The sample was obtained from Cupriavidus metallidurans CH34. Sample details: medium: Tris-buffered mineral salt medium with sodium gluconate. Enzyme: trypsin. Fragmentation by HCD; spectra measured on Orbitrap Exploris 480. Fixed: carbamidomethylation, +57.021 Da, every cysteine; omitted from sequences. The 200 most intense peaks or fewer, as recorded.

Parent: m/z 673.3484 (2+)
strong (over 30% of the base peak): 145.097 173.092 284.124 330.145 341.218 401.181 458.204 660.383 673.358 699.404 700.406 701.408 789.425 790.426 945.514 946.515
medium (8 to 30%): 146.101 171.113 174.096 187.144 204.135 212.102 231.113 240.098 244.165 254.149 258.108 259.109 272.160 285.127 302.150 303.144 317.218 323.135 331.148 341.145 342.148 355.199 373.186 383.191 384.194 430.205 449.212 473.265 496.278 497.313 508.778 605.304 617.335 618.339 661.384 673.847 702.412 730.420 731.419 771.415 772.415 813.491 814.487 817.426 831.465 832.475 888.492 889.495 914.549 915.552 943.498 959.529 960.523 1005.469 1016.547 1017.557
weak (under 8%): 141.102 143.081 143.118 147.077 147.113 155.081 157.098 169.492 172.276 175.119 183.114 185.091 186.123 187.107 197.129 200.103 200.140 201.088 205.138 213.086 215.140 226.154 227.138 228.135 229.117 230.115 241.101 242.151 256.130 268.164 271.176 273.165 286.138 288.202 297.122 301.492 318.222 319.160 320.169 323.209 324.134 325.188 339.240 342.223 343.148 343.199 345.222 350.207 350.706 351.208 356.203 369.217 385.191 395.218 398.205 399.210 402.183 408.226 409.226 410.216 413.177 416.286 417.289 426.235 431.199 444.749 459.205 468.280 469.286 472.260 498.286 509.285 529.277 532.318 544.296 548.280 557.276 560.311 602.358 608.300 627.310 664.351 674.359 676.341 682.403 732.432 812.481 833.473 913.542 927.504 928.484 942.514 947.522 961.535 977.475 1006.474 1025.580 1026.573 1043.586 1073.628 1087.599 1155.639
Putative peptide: [Gln->pyro-Glu]-QFAAGVEYRPPK [0.99]
Modified residues: cyclisation to pyroglutamate on the N-terminus
Formula: C63H92N16O17
Explained intensity: 45%
Bond coverage: 10 of 11
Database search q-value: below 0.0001
Source protein: Anti-sigma factor, negative regulator of sigma24 activity (rseB, Q1LKM6)
Precursor neutral mass: 1344.682 Da
Stretches of unproven order: Q1-F2
Annotated peaks: 143.081 AA internal, 147.113 y1, 157.098 GV internal, 200.103 AAG internal, 226.154 y2-H2O, 227.138 y2-NH3, 228.135 AGV internal, 229.117 VE internal, 231.113 a2, 244.165 y2, 259.109 b2, 286.138 GVE internal, 302.150 a3, 320.169 YR internal, 323.209 y3-H2O, 330.145 b3, 331.148 b3 isotope, 341.218 y3, 342.223 y3 isotope, 373.186 a4, 395.218 y6++, 401.181 b4, 402.183 b4 isotope, 430.205 a5, 444.749 y7++, 449.212 EYR internal, 458.204 b5, 459.205 b5 isotope, 473.265 y8++, 497.313 y4, 508.778 y9++, 529.277 a6, 544.296 y10++, 548.280 VEYR internal, 557.276 b6, 660.383 y5, 661.384 y5 isotope, 664.351 parent-H2O++, 771.415 y6-H2O, 772.415 y6-H2O isotope, 789.425 y6, 790.426 y6 isotope, 888.492 y7, 889.495 y7 isotope, 927.504 y8-H2O, 928.484 y8-NH3, 945.514 y8, 946.515 y8 isotope, 947.522 y8 2nd isotope, 1005.469 b9, 1006.474 b9 isotope, 1016.547 y9, 1017.557 y9 isotope, 1087.599 y10
Another precursor seems to contribute: VATLQTLGGSGALR [z=2] - 171.113 b2, 175.119 y1, 272.160 b3, 288.202 y2, 560.311 y6, 617.335 y7, 730.420 y8, 831.465 y9, 959.529 y10